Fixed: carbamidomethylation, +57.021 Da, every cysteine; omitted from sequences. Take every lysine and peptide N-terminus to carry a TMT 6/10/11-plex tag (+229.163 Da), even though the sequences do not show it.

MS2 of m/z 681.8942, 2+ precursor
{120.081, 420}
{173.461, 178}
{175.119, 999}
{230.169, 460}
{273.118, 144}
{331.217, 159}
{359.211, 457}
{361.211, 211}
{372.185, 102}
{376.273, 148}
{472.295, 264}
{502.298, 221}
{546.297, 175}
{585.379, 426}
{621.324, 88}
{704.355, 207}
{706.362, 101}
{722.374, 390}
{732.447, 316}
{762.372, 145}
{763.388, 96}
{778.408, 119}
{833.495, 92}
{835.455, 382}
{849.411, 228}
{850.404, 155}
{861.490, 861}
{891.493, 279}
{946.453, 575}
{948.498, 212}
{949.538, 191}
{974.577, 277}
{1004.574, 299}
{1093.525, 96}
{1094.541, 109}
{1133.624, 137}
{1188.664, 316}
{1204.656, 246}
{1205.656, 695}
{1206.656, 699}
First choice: EILFEIVDR
Match probability: 0.99
Modified residues: only the fixed ones | Chemical formula: C60[13C]4H104N13[15N]O18 | Calculated mass: 1361.7758 Da | Share of listed intensity explained: 53% | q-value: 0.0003 | Neutral mass: 1361.774 Da
Explained peaks:
imm. F 120.081
y(1) 175.119
whole tag 230.169
y(2)-NH3 273.118
a(1) 331.217
b(1) 359.211
y(3)-NH3 372.185
b(2) 472.295
y(4) 502.298
b(3) 585.379
b(4) 732.447
y(6) 778.408
a(5) 833.495
b(5) 861.490
y(7) 891.493
b(6) 974.577
y(8) 1004.574
b(8) 1188.664

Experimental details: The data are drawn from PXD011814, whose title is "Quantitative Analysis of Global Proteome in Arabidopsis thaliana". The material is from Arabidopsis thaliana. Recorded for this sample: material: seedling. Digestion was done with trypsin. Instrument: Q Exactive (fragmentation by HCD).